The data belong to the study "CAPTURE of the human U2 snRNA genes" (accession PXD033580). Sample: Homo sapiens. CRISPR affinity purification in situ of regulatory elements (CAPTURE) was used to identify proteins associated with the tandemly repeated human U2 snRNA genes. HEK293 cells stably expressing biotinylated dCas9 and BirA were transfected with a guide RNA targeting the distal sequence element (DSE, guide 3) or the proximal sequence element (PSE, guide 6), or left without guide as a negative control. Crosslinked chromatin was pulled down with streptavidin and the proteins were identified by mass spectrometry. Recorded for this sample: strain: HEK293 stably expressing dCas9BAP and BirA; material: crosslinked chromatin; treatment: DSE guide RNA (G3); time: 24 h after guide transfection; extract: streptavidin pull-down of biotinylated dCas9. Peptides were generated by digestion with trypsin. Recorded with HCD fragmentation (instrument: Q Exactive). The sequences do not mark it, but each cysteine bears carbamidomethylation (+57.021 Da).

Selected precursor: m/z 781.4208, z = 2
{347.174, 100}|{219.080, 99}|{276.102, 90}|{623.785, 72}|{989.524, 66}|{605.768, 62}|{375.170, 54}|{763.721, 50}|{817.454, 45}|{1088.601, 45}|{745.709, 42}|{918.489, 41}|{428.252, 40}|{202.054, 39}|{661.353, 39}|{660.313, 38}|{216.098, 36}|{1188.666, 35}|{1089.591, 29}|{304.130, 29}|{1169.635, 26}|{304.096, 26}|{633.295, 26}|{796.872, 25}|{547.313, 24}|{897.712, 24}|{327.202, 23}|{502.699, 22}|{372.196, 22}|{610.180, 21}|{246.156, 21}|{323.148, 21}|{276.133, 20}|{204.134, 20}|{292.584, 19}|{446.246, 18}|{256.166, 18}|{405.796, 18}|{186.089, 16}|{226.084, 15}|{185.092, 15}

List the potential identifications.
- AM[Oxidation]GVVVATGVNTEIGK (99%)

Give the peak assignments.
204.13 -> y2 | 219.08 -> b2 | 256.17 -> int(GVV) | 276.10 -> b3 | 304.13 -> int(M[Oxidation]GV) | 347.17 -> a4 | 375.17 -> b4 | 428.25 -> y4-H2O | 547.31 -> y5 | 661.35 -> y6 | 817.45 -> y8 | 918.49 -> y9 | 989.52 -> y10 | 1088.60 -> y11